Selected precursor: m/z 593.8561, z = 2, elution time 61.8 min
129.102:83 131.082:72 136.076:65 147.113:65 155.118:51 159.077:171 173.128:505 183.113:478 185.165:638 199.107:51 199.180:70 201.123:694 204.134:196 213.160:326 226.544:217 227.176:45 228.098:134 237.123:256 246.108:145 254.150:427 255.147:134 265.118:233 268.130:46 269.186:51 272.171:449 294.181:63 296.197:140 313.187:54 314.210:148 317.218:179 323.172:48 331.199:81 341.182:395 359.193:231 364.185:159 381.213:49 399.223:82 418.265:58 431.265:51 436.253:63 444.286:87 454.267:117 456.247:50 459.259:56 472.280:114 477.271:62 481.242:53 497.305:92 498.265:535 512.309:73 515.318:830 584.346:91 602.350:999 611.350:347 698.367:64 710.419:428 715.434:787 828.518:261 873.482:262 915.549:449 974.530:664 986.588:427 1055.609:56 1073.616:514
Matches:
1. ISASLISPTLGK (prob. 0.99)
Formula: C53H95N13O17 | Monoisotopic mass: 1185.6969 Da | Precursor error: +0.6 ppm | Intensity explained: 59% | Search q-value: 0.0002 | Precursor neutral mass: 1185.698 Da | Residues the ladder does not order: none
Peak identities: 602.350 = y6 | 515.318 = y5 | 715.434 = y7 | 201.123 = b2 | 1073.616 = y11 | 173.128 = a2 | 183.113 = b2-H2O | 915.549 = y9 | 254.150 = b3-H2O | 986.588 = y10 | 341.182 = b4-H2O | 828.518 = y8 | 359.193 = b4 | 204.134 = y2 | 317.218 = y3 | 159.077 = int(SA) | 246.108 = int(SAS) | 228.098 = int(SAS-H2O) | 454.267 = b5-H2O | 472.280 = b5 | 497.305 = y5-H2O | 129.102 = y1-H2O | 399.223 = int(ISPT) | 331.199 = a4 | 131.082 = int(SA-CO) | 199.180 = int(LI-CO) | 147.113 = y1 | 418.265 = y4 | 1055.609 = y11-H2O | 199.107 = int(PT) | 227.176 = int(LI)
Likely interfering peptide: LVTYVIPEPR (2+, m/z 593.84): 213.160 = b2 | 272.171 = y2 | 477.271 = b4 | 498.265 = y4 | 611.350 = y5 | 710.419 = y6 | 873.482 = y7 | 974.530 = y8

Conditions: Species sampled: Fervidobacterium pennivorans DSM 9078. Conditions of this sample: strain: DSM 9078; genome: CP003260. The protease used was trypsin. Mass spectrometer: Orbitrap Exploris 480.